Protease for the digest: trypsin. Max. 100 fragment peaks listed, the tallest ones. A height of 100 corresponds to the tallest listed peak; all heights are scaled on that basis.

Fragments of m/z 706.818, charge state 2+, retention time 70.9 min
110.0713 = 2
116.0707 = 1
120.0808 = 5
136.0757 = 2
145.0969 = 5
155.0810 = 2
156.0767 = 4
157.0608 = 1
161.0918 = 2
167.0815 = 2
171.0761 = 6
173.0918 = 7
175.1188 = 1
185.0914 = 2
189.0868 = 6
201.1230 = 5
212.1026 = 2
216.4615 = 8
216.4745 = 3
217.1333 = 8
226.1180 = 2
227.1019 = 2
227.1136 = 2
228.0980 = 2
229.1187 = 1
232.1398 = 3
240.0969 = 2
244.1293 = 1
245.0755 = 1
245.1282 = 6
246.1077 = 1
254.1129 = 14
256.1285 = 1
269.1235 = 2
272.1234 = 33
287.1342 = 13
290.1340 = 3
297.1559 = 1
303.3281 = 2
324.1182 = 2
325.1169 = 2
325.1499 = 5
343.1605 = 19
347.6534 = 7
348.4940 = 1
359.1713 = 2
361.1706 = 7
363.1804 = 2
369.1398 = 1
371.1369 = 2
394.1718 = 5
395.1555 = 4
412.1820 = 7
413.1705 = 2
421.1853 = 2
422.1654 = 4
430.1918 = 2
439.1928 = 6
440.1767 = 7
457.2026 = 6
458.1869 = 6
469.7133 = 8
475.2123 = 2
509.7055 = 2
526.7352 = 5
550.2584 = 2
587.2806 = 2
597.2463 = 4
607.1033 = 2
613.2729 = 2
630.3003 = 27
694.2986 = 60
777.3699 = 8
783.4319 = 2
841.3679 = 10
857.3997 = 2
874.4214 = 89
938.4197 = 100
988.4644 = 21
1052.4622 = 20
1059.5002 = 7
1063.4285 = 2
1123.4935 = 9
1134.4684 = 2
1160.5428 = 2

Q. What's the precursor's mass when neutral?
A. The neutral mass is 1411.621 Da, from (m/z − 1.00728) × 2.

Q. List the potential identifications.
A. STTANPFPSM[+15.9949]MGR, 90%; else STTANPFPSMM[+15.9949]GR, 10%
The doubt is over which residue is modified.

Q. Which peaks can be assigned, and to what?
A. 175.1188 y1 +R; 232.1398 y2 +G; 363.1804 y3 +M; 597.2463 y5 +SM[+15.9949]; 694.2986 y6 +P; 347.6534 y6^2; 841.3679 y7 +F; 421.1853 y7^2; 938.4197 y8 +P; 469.7133 y8^2; 1052.4622 y9 +N; 526.7352 y9^2; 1123.4935 y10 +A; 189.0868 b2 +ST; 290.1340 b3 +T; 361.1706 b4 +A; 475.2123 b5 +N; 630.3003 y6-64; 777.3699 y7-64; 412.1820 y7-18^2; 874.4214 y8-64; 988.4644 y9-64; 1059.5002 y10-64; 1160.5428 y11-64; 171.0761 b2-18; 272.1234 b3-18; 343.1605 b4-18; 457.2026 b5-18; 458.1869 b5-17; 161.0918 a2; 145.0969 int. TA-28; 155.0810 int. TA-18; 167.0815 int. PS-18; 173.0918 int. TA; 185.0914 int. PS; 212.1026 int. NP; 217.1333 int. PF-28; 245.1282 int. PF; 269.1235 int. TAN-18; 287.1342 int. TAN; 359.1713 int. NPF; 120.0808 immonium F

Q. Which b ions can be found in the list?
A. b2, b3, b4 and b5.

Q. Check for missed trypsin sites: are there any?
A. No.

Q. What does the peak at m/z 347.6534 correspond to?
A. The identity of the m/z 347.6534 peak is y6^2: the last 6 residues (PSMMGR), charge 2+.

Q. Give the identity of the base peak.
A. The identity of the m/z 938.4197 peak is y8: the last 8 residues (PFPSMMGR), charge 1+.